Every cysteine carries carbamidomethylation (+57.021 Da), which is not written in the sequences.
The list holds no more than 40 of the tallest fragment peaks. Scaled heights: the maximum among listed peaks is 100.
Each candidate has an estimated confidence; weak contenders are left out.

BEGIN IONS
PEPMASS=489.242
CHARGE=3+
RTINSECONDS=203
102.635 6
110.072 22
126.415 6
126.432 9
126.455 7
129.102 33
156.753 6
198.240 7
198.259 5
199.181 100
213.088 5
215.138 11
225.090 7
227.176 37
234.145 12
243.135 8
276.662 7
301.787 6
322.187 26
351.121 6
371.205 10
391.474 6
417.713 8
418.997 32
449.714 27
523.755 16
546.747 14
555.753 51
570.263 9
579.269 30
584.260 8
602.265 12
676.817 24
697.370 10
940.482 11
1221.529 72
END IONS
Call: LLEPDHM(+15.99)KDHSK, very strong, 99%
Formula: C62H100N18O21S
Theoretical neutral mass: 1464.7031 Da
Matched intensity: 68%
Species: Sordaria macrospora
Order taken from the database: P4-D5, H6-D9, S11-K12
Fragment matches: 110.072 imm H, 129.102 y_1-H2O, 199.181 a_2, 213.088 PD internal, 215.138 LE-CO internal, 227.176 b_2, 234.145 y_2, 243.135 LE internal, 371.205 y_3, 417.713 y_7-CH4SO^2, 449.714 y_7^2, 523.755 y_9-CH4SO^2, 546.747 y_9-H2O^2, 555.753 y_9^2, 676.817 y_11^2, 1221.529 y_10-H2O

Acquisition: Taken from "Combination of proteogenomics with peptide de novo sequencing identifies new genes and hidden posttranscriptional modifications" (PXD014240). The biological source of the sample is Sordaria macrospora. Proteolysis was carried out with trypsin.